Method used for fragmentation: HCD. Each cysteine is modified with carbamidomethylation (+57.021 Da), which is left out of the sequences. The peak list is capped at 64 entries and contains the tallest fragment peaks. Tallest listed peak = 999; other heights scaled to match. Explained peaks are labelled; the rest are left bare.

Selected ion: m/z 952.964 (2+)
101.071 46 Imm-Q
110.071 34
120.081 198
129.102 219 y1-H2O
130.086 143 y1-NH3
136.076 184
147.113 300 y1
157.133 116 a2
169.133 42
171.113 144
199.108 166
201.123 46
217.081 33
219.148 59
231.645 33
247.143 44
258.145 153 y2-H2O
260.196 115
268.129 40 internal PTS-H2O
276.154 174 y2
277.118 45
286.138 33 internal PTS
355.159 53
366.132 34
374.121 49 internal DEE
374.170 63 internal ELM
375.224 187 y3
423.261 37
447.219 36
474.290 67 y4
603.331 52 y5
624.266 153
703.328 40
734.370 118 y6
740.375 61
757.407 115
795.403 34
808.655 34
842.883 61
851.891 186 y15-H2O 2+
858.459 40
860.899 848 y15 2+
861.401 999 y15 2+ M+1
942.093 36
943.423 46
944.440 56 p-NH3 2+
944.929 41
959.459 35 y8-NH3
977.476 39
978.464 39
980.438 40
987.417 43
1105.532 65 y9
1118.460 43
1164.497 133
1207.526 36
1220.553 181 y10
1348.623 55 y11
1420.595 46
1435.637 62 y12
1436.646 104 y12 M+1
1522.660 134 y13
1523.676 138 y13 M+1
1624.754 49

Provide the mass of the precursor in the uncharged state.
1903.913 Da, from (m/z − 1.00728) × 2.

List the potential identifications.
  ALPTSSQDEELMEVVEK (prob. 0.99)

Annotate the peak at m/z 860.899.
The ion y15 2+ gives the peak at m/z 860.899; it corresponds to the last 15 residues (PTSSQDEELMEVVEK), charge 2+.